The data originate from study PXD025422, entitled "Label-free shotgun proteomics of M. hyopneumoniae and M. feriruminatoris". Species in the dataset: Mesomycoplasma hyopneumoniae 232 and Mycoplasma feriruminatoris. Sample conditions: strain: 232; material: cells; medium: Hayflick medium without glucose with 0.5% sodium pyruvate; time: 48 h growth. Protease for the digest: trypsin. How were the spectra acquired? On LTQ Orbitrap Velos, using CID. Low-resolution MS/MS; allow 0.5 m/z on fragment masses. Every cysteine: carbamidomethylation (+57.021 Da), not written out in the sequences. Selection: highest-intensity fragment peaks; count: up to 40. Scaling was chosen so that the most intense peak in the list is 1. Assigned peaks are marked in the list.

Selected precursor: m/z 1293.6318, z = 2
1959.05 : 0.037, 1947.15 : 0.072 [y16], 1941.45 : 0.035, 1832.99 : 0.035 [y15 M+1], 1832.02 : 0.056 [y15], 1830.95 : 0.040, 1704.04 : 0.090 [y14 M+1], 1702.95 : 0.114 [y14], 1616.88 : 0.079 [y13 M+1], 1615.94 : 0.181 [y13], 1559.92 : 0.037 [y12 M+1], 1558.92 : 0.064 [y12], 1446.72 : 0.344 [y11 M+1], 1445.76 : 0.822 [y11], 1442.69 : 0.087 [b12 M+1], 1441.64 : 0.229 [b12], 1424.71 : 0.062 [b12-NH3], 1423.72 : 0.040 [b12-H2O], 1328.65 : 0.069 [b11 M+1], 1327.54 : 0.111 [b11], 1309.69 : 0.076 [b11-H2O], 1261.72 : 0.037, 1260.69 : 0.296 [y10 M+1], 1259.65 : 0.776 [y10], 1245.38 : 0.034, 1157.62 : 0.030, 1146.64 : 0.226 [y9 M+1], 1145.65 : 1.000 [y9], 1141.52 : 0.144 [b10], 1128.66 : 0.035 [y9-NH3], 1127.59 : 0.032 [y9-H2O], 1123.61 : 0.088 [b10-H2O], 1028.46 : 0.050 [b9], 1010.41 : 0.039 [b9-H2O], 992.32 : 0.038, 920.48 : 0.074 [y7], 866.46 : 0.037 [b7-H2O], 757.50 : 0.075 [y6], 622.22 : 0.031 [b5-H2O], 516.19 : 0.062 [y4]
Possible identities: {"EFSYLDESGIWNPQYQIELVR": "almost certain"}
Explained intensity: 96%
Bond coverage: 11 of 20
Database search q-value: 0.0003
Protein: Uncharacterized protein (mhp385, Q600R9)
Taxon: Mesomycoplasma hyopneumoniae
Neutral mass: 2585.249 Da